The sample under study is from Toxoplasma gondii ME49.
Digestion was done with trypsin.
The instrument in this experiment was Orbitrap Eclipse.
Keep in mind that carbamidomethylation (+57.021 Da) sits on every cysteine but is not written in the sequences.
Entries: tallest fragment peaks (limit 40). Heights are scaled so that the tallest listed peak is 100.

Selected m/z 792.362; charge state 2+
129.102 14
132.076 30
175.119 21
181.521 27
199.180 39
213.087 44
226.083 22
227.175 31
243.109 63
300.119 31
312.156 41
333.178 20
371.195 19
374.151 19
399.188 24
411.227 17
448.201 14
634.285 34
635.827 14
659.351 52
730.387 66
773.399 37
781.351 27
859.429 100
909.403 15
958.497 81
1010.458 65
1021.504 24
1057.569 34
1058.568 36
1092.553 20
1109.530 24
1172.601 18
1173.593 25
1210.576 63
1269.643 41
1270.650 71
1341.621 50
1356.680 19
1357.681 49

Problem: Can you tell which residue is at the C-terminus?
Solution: It is lysine (K).

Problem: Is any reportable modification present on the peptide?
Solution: No reportable modification.

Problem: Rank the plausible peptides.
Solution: NQMTVTQFWDGEK
Estimated probability: 99%

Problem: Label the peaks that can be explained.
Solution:
129.10  y1-H2O
226.08  b2-NH3
243.11  b2
333.18  y3
374.15  b3
448.20  y4
634.29  y5
781.35  y6
909.40  y7
1010.46  y8
1109.53  y9
1210.58  y10
1341.62  y11
Probably mixed in: LLSPDVVEAGVEQAR [z=2] - y1 175.12, b2 227.18, y6 659.35, y7 730.39, y8 859.43, y9 958.50, y10 1057.57, y12 1269.64, y13 1356.68